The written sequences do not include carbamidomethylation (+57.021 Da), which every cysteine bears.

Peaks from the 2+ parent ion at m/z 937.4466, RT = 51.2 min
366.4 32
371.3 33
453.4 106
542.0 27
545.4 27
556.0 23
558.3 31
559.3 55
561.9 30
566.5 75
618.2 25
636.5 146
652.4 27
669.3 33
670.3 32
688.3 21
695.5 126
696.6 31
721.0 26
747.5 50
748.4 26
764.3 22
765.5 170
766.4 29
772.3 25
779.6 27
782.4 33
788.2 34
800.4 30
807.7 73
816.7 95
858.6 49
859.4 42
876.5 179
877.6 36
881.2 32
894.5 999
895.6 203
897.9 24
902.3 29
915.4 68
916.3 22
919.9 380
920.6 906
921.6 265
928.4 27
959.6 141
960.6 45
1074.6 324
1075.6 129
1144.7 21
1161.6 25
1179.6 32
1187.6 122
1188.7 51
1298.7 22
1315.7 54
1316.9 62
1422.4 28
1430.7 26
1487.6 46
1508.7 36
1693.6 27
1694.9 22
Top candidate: IEGSGDQIDTYELSGGAR[+6.0201] [99%]
Mass error: -0.6 ppm | Bonds covered: 11 of 17 | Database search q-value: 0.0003 | Measured neutral mass: 1872.879 Da
Peak labels:
y(10): 1074.6
y(9): 959.6
y(10) 13C: 1075.6
y(7): 695.5
y(11): 1187.6
y(5): 453.4
y(16) 2+: 816.7
y(6): 566.5
b(9): 915.4
b(6): 559.3
y(12): 1315.7
y(11) 13C: 1188.7
y(8): 858.6
y(9) 13C: 960.6
b(14): 1508.7
b(7)-H2O: 669.3
b(8)-H2O: 782.4
y(4): 366.4
b(11): 1179.6
y(7) 13C: 696.6
b(8): 800.4
y(13): 1430.7
b(11)-H2O: 1161.6
b(9) 13C: 916.3
y(12)-NH3: 1298.7

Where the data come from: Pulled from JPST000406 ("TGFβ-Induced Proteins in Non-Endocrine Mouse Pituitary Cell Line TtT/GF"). Biological source: Mus musculus. The sample: strain: TtT/GF; material: cultured cells; silac mix: vehicle (light) and SB431542 TGFβ receptor I inhibitor (heavy); fraction: fraction 1. The digesting enzyme was trypsin. Which instrument? LTQ Orbitrap. Fragments were measured at unit resolution, so match them within 0.5 m/z.